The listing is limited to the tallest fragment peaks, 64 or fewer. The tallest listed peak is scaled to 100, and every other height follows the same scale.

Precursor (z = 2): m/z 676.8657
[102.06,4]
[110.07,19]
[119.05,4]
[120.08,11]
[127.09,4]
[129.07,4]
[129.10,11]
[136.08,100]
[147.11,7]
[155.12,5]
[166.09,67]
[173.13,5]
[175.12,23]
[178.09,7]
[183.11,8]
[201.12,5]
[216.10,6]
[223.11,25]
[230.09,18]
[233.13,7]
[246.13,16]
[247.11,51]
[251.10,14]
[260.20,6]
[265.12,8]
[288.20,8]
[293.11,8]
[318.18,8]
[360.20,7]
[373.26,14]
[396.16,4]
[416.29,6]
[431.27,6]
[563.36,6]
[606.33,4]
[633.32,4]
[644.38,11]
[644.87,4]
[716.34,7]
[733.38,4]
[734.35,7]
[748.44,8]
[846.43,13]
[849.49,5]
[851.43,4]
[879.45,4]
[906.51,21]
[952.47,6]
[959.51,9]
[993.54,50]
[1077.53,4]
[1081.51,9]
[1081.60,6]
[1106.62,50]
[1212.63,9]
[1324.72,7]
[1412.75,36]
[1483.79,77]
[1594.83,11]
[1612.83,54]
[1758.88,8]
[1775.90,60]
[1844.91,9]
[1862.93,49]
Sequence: VM[Oxidation]ISGTGQFGVIK, 99%
Elemental formula: C60H101N15O18S
Monoisotopic mass: 1351.7170 Da
Measured neutral mass: 1351.717 Da
Peak annotations: 120.08 = F immonium, 129.10 = y1-H2O, 147.11 = y1, 183.11 = b2-CH4SO, 216.10 = int(GTG), 247.11 = b2, 260.20 = y2, 360.20 = b3, 416.29 = y4, 563.36 = y5, 748.44 = y7, 849.49 = y8, 906.51 = y9, 993.54 = y10, 1106.62 = y11

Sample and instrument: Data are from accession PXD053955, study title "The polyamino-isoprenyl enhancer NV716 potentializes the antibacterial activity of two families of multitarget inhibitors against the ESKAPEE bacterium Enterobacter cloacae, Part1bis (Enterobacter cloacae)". The sample derives from Enterobacter cloacae. Sample details: strain: ATCC 23355; material: cell lysate; extract: streptavidin enrichment of click-labelled proteins. Digestion was done with trypsin. Instrument of acquisition: Q Exactive Plus. Multiply charged fragments may be listed at their singly charged m/z, since the data were charge-deconvoluted.